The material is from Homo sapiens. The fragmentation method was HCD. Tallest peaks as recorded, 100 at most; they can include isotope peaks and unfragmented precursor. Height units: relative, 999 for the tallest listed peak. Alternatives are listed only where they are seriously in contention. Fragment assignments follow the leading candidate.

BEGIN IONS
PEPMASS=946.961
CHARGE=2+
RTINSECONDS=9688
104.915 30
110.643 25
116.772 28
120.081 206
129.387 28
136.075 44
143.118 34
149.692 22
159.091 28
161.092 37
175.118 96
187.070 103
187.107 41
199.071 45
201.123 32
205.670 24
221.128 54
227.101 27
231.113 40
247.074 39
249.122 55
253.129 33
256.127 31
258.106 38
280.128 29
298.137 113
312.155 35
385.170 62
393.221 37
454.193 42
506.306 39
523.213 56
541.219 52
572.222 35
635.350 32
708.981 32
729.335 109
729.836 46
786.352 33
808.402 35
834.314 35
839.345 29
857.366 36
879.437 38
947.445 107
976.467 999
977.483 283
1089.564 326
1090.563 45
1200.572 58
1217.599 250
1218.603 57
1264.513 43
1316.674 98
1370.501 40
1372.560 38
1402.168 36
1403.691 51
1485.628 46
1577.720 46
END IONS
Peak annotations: y1 = 175.118, y3 = 393.221, y4 = 506.306, y5 = 635.350, y8 = 976.467, y9 = 1089.564, y10 = 1217.599, y11 = 1316.674, y12 = 1403.691, y10-NH3 = 1200.572, b2-H2O = 199.071, b3-H2O = 298.137, b4-H2O = 385.170, b8-H2O = 786.352, int SV = 187.107, int PE = 227.101, immonium F = 120.081, y9 isotope = 1090.563, y10 isotope = 1218.603
Candidates:
1. ESVSSSVQLPEDELFAR (prob. 0.99)
Mods: none; Formula: C81H129N21O31; Calculated monoisotopic mass: 1891.9163 Da; Share of listed intensity explained: 57%; Stretches of unproven order: E1-S5, P10-D12, F15-A16